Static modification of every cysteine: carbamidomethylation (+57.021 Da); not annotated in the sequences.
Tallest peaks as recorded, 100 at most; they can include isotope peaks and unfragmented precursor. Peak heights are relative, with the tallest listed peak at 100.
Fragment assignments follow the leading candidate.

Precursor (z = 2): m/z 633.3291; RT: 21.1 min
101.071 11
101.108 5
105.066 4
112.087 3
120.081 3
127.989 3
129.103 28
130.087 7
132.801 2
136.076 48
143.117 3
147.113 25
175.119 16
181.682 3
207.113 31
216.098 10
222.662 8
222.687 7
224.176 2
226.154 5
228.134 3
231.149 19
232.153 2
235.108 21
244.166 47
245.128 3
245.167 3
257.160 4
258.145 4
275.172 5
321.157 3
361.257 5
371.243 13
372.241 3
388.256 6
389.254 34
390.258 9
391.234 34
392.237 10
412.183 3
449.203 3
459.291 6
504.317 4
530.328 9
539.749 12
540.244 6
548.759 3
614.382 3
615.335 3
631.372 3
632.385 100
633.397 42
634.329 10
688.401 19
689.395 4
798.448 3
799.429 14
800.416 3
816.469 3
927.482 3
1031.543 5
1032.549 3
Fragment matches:
* 147.113 = y1
* 275.172 = y2
* 388.256 = y3
* 459.291 = y4
* 530.328 = y5
* 631.372 = y6
* 688.401 = y7
* 816.469 = y8
* 1031.543 = y10
* 235.108 = b2
* 129.103 = y1-18
* 130.087 = y1-17
* 257.160 = y2-18
* 258.145 = y2-17
* 798.448 = y8-18
* 799.429 = y8-17
* 927.482 = y9-17
* 207.113 = a2
* 101.071 = imm Q
* 101.108 = imm K
* 136.076 = imm Y
* 1032.549 = y10+i
Peptide: YASQQGTAALQK - 99%
Mods: none
Chemical formula: C54H88N16O19
Monoisotopic mass: 1264.6412 Da
Explained intensity: 37%
Cleavages seen: 9 of 11
Protein: Bactericidal permeability-increasing protein (BPI, P17213)
Protein positions: 47-58
Species: Homo sapiens
Measured neutral mass: 1264.644 Da

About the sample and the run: Sample species: Homo sapiens. Experimental condition: material: liver tissue; method: LC-MS/MS, Q Exactive HF. The fragmentation method was HCD.